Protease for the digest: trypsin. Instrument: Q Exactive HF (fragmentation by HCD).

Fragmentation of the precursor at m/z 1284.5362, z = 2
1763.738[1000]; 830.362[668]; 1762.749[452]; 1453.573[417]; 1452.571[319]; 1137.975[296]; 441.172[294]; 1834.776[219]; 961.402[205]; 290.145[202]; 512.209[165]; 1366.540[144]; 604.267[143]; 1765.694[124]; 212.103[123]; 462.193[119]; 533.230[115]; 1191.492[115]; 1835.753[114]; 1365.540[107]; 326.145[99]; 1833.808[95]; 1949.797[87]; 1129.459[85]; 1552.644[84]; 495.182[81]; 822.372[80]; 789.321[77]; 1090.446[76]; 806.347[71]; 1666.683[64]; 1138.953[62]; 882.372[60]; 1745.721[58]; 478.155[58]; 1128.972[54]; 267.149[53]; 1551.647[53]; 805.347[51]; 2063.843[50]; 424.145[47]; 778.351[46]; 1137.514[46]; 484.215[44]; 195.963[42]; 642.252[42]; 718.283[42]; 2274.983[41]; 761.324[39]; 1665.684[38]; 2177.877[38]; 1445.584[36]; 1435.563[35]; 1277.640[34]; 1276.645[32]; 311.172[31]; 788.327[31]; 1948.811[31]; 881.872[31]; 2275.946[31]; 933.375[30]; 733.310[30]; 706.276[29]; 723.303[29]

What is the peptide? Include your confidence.
FFPNNDAPNVSC[+71.0371]TEMPEAAGDDR
Match confidence: probable

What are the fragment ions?
internal PN (212.103), a2 (267.149), y2 (290.145), internal PNV (311.172), internal PNN (326.145), internal PNND (441.172), y4 (462.193), internal PNNDA (512.209), y5 (533.230), y6 (604.267), b6-17 (718.283), y7 (733.310), a7 (778.351), b7-17 (789.321), b7 (806.347), y8 (830.362), y16^2 (881.872), y16^2 13C (882.372), y9 (961.402), y10 (1090.446), y11 (1191.492), y12 (1365.540), y12 13C (1366.540), y13 (1452.571), y13 13C (1453.573), y14 (1551.647), y14 13C (1552.644), y15 (1665.684), y15 13C (1666.683), y16-17 (1745.721), y16 (1762.749), y18 (1948.811)

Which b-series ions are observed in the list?
b7.

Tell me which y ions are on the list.
y2, y4, y5, y6, y7, y8, y9, y10, y11, y12, y13, y14, y15, y16 and y18.

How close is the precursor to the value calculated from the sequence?
The calculated m/z is 1284.5419, so the error is -4.5 ppm.